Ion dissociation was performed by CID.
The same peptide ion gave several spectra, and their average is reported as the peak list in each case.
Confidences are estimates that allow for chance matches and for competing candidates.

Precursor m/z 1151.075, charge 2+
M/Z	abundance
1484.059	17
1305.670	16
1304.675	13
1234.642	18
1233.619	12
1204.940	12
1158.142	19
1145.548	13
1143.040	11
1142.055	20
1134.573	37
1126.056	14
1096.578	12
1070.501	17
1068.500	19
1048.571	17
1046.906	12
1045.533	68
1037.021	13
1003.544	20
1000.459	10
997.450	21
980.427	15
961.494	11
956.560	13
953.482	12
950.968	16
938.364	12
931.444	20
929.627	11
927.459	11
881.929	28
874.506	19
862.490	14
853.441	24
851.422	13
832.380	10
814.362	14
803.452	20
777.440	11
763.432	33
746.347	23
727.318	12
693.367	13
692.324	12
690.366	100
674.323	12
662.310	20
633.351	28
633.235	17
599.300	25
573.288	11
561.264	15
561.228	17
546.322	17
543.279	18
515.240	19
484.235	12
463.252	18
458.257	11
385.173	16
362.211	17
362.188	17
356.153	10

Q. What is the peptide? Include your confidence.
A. IASENFTSFAVMEALGSALTNK
Confidence in the match: 0.99

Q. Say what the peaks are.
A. 362.211 is y3, 458.257 is y4-NH3, 515.240 is b5, 546.322 is y5, 633.351 is y6, 662.310 is b6, 690.366 is y7, 746.347 is b7-NH3, 803.452 is y8, 832.380 is b8-H2O, 874.506 is y9, 950.968 is y18(2+), 980.427 is b9-NH3, 997.450 is b9, 1003.544 is y10, 1068.500 is b10, 1134.573 is y11, 1142.055 is precursor-H2O(2+), 1233.619 is y12, 1234.642 is y12 13C, 1304.675 is y13, 1305.670 is y13 13C

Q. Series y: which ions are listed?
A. y3, y5, y6, y7, y8, y9, y10, y11, y12, y13 and y18.